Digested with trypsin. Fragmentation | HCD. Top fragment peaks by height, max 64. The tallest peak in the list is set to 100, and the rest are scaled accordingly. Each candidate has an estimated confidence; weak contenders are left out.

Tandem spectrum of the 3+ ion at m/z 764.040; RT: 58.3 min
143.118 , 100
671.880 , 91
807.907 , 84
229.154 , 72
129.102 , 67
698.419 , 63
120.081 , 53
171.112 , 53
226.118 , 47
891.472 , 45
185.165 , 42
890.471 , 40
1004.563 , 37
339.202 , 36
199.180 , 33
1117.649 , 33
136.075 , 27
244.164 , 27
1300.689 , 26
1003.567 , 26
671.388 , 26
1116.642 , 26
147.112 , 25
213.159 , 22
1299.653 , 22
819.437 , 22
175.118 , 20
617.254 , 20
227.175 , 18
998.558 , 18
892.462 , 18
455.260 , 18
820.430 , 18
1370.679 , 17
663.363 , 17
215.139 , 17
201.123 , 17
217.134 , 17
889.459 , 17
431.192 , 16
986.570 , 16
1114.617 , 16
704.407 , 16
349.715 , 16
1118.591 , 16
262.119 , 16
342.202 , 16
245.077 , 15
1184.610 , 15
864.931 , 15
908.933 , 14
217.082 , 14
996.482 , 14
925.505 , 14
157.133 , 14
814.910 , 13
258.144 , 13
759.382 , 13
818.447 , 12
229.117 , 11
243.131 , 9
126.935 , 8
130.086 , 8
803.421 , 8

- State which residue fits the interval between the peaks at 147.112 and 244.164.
  Spacing 97.052 -> proline (P), residue mass 97.053.

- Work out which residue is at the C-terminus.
  The residue is lysine (K).

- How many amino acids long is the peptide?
  A total of 22 residues.

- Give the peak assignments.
  y1 (147.112); y2 (244.164); y7 (698.419); y7^2+ (349.715); y10 (998.558); y12 (1184.610); y13 (1299.653); y14 (1370.679); y15^2+ (759.382); y16^2+ (807.907); y17^2+ (864.931); b2 (171.112); y1-H2O (129.102); y1-NH3 (130.086); a2 (143.118); internal PFAD (431.192); internal PTGAK (455.260); internal PFADAN[+0.9840] (617.254); F immonium (120.081)

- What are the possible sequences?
  GLEDFNPFADAN[+0.9840]TAQPTGAKPK (95%)